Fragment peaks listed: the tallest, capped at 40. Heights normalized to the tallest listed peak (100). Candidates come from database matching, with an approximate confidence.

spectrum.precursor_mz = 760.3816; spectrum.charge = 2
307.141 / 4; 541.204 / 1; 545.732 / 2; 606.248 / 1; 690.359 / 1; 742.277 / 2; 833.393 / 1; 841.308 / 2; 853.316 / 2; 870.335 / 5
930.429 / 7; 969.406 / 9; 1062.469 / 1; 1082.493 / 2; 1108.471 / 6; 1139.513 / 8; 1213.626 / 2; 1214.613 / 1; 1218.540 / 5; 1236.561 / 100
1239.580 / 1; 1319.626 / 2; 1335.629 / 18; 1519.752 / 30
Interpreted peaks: 1236.56 = y11, 1519.75 = parent, 1335.63 = y12, 969.41 = y8, 1139.51 = y10, 870.34 = y7, 1218.54 = y11-H2O, 307.14 = y2, 1213.63 = b12, 742.28 = y6, 853.32 = y7-NH3, 1082.49 = y9, 541.20 = y4
Proposed peptide: AIVPGIVQNSPDC[Carbamidomethyl]K plus a sodium ion in place of a proton (+21.982 Da), site not determined
Confidence: 90%
Competing matches: none close
Protein match: L-lactate dehydrogenase C chain (Ldhc, P00342)
Position in protein: 119-132
Species: Mus musculus

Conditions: Species sampled: Mus musculus. Sample conditions: material: sperm from caudal epididymis; time: 8 weeks old; multiplexed genotypes: Tmem232 knockout and wild type. Peptides were produced with trypsin as the protease. Spectra from timsTOF Pro. The peak lists were processed by MaxQuant, which moves fragments of known charge to their 1+ m/z.